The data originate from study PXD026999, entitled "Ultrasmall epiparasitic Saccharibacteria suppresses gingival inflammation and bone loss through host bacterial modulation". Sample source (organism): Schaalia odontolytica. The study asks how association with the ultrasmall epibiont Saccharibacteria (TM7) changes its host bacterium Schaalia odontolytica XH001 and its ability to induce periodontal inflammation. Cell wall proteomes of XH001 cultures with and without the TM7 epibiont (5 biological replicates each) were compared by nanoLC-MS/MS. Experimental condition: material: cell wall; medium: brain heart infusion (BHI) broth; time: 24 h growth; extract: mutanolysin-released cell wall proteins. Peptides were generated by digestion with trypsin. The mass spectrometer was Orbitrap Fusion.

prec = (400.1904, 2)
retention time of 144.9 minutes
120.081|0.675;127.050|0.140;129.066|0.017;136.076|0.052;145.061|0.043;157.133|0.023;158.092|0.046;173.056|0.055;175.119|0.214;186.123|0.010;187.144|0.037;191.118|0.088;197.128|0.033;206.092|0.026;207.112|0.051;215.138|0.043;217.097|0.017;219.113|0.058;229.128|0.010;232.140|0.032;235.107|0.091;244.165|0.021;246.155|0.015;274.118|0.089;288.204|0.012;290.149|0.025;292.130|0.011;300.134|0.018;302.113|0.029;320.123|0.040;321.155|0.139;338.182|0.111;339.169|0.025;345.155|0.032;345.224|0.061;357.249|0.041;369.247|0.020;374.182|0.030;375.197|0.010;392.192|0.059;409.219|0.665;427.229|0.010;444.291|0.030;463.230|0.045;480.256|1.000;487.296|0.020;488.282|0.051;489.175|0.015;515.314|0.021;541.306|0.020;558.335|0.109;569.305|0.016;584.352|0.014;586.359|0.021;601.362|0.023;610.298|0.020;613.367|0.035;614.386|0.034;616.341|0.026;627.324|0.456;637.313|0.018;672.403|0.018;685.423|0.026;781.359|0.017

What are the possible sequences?
GDFAAYR
Est. probability: 0.99
Other candidates: -

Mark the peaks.
480.26: y4; 120.08: Imm-F; 409.22: y3; 627.32: y5; 175.12: y1; 321.16: y2-NH3; 338.18: y2; 235.11: int(AY); 191.12: int(FA-CO); 392.19: y3-NH3; 219.11: int(FA); 173.06: b2; 136.08: Imm-Y; 207.11: int(AY-CO); 158.09: y1-NH3; 463.23: y4-NH3; 145.06: a2; 320.12: b3; 302.11: b3-H2O; 290.15: int(FAA); 610.30: y5-NH3; 292.13: a3

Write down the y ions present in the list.
y1, y2, y3, y4 and y5.

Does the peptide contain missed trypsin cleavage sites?
Zero missed sites.

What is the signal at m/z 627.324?
Peak at m/z 627.324, assigned y5: the last 5 residues (FAAYR), charge 1+.